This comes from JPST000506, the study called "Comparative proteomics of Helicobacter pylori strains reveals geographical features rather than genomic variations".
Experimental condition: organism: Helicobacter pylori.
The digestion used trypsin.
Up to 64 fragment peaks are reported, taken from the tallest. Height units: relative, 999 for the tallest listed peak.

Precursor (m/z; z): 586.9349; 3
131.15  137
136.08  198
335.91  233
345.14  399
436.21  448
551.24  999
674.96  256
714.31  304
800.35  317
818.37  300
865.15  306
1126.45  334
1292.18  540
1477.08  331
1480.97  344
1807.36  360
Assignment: KGTNQDSSINYDSSSR
Estimated confidence: 90%
Alternatives: -
Matched intensity: 44%; Backbone bonds with an ion: 4 of 15; Neutral mass: 1757.783 Da
Peaks accounted for: y4 at 436.21; y5 at 551.24; y6 at 714.31; b8 at 818.37; b8-H2O at 800.35; Imm-Y at 136.08